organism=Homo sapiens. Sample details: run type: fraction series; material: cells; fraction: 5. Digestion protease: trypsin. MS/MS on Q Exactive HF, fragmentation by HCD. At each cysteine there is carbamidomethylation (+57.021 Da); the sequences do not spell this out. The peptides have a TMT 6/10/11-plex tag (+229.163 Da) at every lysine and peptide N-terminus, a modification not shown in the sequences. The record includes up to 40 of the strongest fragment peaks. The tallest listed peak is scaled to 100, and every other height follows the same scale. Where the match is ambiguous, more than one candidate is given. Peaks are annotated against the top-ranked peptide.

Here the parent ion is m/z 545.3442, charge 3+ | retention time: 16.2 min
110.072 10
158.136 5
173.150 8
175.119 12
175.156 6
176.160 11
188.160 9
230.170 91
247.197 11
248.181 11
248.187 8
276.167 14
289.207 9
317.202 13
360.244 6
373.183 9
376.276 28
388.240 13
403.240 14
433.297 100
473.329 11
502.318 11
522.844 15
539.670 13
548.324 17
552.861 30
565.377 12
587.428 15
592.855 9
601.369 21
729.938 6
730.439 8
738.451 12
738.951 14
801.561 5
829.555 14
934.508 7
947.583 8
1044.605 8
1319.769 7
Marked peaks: 376.276 -> y1+ +K | 433.297 -> y2+ +G | 548.324 -> y3+ +D | 403.240 -> y5++ +TR | 934.508 -> y6+ +E | 587.428 -> b1+ +K | 829.555 -> b3+ +IE | 601.369 -> b6++ +TRD | 592.855 -> b6-NH3++ | 801.561 -> a3+ | 539.670 -> prec-NH3+++ | 373.183 -> int. TRD | 230.170 -> whole tag
Interpretation: KIETRDGK
How sure: 99%
Alternatives: -
Modifications: only the fixed ones
Elemental formula: C63[13C]12H131N16[15N]3O20
Calculated monoisotopic mass: 1633.0131 Da
Intensity explained: 54%
Backbone bonds with an ion: 6 of 7
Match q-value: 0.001
Protein match: Keratin, type II cytoskeletal 8 (KRT8, P05787)
Residues: 465-472
Organism: Homo sapiens
Measured neutral mass: 1633.011 Da
Residues the ladder does not order: T4-R5